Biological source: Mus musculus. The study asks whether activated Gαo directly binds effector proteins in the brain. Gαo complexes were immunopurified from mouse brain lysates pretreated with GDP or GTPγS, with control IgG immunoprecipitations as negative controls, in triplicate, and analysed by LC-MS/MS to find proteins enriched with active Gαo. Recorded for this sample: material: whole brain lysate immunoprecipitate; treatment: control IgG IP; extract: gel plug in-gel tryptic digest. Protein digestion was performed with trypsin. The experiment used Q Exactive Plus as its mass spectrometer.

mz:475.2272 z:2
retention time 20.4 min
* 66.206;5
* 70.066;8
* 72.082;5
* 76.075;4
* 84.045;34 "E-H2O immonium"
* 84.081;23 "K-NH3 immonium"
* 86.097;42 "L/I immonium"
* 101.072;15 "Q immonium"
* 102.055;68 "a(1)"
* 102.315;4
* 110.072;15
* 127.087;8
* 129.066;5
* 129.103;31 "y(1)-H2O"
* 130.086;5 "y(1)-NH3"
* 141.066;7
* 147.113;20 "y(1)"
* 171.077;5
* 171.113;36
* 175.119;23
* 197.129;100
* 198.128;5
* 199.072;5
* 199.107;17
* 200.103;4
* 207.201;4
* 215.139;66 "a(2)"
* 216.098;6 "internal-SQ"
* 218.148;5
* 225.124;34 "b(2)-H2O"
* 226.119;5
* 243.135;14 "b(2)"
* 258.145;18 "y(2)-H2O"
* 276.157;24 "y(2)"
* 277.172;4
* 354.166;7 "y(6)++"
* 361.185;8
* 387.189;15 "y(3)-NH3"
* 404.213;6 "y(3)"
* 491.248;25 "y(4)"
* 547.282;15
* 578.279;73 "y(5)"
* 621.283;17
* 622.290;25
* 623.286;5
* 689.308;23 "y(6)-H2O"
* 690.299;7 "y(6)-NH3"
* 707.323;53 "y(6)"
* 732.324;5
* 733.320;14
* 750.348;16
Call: ELESSQEK
Confidence: 99%
Other contenders: none
Modified residues: none
Chemical formula: C38H64N10O18
Theoretical neutral mass: 948.4400 Da
Precursor error: -0.2 ppm
Cleavages seen: 6 of 7
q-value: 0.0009
Species: Mus musculus
Residues whose order the peaks leave open: E1-L2